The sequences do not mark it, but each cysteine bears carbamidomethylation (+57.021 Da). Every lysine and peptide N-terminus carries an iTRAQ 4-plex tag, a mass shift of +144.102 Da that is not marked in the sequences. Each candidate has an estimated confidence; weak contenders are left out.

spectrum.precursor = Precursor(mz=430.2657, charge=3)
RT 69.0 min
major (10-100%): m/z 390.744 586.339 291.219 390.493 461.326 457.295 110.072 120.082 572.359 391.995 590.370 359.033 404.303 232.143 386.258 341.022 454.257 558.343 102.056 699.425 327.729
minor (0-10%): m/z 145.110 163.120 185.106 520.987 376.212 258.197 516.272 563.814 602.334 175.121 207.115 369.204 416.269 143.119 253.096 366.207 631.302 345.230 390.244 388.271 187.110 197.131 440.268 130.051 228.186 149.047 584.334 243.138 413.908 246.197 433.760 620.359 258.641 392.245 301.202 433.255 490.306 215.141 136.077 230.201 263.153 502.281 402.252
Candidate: LQAEIEGLK
Posterior probability: 90%
Modified residues: only the fixed ones
Elemental formula: C52[13C]6H101N13[15N]2O17
Matched intensity: 45%
Bonds covered: 8 of 8
Protein: Keratin, type II cytoskeletal 8 (KRT8, P05787)
Protein positions: 317-325
Neutral mass: 1287.775 Da
Fragment matches:
102.056	Imm-E
145.110	tag ion
215.141	internal EI-CO
230.201	a1
243.138	internal EI
258.197	b1
291.219	y1
386.258	b2
404.303	y2
440.268	b3-NH3
457.295	b3
461.326	y3
558.343	a4
572.359	y4-H2O
586.339	b4
590.370	y4
699.425	b5

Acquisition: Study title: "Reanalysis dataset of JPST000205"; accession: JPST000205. Species of origin: Homo sapiens. Peptides were generated by digestion with trypsin. The data come from LTQ Orbitrap Velos.